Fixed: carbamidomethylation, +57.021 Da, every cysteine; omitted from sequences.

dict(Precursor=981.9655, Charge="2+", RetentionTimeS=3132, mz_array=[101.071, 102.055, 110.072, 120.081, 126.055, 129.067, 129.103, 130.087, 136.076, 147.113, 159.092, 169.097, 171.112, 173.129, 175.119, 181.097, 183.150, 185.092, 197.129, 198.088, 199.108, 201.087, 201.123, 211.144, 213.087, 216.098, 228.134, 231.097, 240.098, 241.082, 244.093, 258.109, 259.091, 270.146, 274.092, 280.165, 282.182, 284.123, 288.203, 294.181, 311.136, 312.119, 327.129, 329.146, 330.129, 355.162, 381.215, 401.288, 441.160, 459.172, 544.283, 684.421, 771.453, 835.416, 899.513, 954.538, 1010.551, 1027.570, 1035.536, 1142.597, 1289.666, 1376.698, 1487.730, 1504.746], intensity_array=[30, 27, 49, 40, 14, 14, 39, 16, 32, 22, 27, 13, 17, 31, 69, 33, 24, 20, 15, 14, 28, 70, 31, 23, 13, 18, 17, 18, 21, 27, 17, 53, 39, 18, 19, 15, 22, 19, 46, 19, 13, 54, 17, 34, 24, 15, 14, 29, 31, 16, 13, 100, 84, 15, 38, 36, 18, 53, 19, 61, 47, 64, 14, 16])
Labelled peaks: {"175.119": "y1 +R", "288.203": "y2 +L", "401.288": "y3 +L", "684.421": "y5 +PW", "771.453": "y6 +S", "899.513": "y7 +Q", "1027.570": "y8 +Q", "1142.597": "y9 +D", "1289.666": "y10 +F", "1376.698": "y11 +S", "1504.746": "y12 +Q", "259.091": "b2 +EE", "330.129": "b3 +A", "459.172": "b4 +E", "1010.551": "y8-17", "1487.730": "y12-17", "241.082": "b2-18", "312.119": "b3-18", "441.160": "b4-18", "102.055": "a1", "231.097": "a2", "185.092": "internal-SP", "198.088": "internal-QS-18", "201.087": "internal-EA", "216.098": "internal-QS", "240.098": "internal-EQ-18", "244.093": "internal-DQ", "258.109": "internal-EQ", "311.136": "internal-AEQ-18", "329.146": "internal-AEQ", "101.071": "Q immonium", "120.081": "F immonium", "159.092": "W immonium"}
Hits:
#1 EEAEQSFDQQSPWLLR, 99%
Formula: C86H127N23O30
Calculated mass: 1961.9119 Da
Mass error: +2.3 ppm
Explained intensity: 65%
Backbone bonds with an ion: 13 of 15
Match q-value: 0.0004
Taxon: Saccharomyces cerevisiae
Order taken from the database: P12-W13

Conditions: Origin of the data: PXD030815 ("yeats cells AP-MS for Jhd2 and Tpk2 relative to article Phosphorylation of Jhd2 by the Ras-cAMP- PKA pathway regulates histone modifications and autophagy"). Species: Saccharomyces cerevisiae. Conditions of this sample: material: affinity-purified protein complexes from cell lysate; medium: YPD rich medium; time: grown to OD600 1.0; extract: anti-FLAG or IgG bead affinity purification, on-bead trypsin digest. Proteolysis: trypsin. Recorded with HCD fragmentation (instrument: Q Exactive HF).